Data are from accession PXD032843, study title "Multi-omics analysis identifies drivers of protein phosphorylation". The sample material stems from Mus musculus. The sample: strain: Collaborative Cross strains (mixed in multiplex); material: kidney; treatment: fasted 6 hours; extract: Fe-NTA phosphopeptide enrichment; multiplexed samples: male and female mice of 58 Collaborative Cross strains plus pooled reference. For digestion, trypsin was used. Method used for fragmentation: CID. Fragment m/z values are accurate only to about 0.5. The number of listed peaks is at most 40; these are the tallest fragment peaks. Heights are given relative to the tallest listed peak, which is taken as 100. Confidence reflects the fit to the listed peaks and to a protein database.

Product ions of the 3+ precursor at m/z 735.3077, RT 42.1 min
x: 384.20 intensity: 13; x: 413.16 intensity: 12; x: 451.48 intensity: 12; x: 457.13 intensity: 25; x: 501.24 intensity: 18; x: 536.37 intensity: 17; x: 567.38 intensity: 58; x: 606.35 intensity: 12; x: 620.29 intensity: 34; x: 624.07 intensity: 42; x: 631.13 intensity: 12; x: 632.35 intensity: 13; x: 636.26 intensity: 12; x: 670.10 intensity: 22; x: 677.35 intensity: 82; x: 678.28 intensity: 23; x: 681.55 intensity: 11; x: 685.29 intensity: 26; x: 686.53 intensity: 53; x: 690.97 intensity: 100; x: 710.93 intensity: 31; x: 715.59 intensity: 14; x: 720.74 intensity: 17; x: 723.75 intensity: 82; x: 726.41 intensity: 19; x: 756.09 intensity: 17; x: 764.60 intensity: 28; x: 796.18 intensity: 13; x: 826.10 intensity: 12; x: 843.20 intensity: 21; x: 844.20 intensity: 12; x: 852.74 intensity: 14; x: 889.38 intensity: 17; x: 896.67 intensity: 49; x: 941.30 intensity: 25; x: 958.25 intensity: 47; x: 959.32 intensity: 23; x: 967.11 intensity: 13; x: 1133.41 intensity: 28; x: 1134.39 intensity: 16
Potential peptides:
#1 (tmtpro)-WDAPDDELDNDNSS(ph)AR [55%]
#2 (tmtpro)-WDAPDDELDNDNS(ph)SAR [45%]
Too few site-determining ions to place the modification firmly.
Protein match: Spectrin beta chain, erythrocytic (Sptb, P15508)
Residues: 23-38
Taxon: Mus musculus
Neutral mass: 2202.901 Da
Assignments for the leading candidate: 413.16 = y3, 843.20 = y7, 958.25 = y8, 536.37 = y9 2+, 764.60 = y13 2+, 606.35 = b2, 677.35 = b3, 889.38 = b5, 1133.41 = b7, 567.38 = b7 2+, 624.07 = b8 2+, 681.55 = b9 2+, 852.74 = b12 2+, 896.67 = b13 2+, 631.13 = y6-H3PO4, 715.59 = y12 2+ or y13-H3PO4 2+, 678.28 = b3 iso1, 844.20 = y7 iso1, 959.32 = y8 iso1, 1134.39 = b7 iso1